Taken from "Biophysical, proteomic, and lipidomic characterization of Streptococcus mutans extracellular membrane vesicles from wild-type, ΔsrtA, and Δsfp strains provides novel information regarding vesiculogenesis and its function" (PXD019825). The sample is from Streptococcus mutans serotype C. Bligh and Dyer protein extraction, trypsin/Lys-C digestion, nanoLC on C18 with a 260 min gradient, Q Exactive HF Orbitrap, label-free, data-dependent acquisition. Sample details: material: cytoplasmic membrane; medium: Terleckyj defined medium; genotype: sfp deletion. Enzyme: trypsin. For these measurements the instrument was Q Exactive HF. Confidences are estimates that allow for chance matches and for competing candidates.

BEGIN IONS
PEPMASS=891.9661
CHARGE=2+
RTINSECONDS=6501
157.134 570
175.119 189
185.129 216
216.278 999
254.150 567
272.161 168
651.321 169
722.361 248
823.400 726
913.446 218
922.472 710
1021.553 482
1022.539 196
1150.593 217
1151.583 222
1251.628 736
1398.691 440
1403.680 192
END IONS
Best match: IASLFTEVVTASNGFAR, 0.90
Mods: none | Formula: C80H127N21O25 | Monoisotopic mass: 1781.9312 Da | Precursor error: -7.6 ppm | Matched intensity: 75% | Bond coverage: 11 of 16 | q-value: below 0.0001 | Source protein: HAD-IA family hydrolase (IGS65_001930, A0AAX1K3B5) | Protein positions: 120-136
Fragment assignments:
mz,ion
1251.628,y12
823.400,y8
922.472,y9
157.134,a2
254.150,b3-H2O
1021.553,y10
1398.691,y13
722.361,y7
1150.593,y11
185.129,b2
175.119,y1
651.321,y6
272.161,b3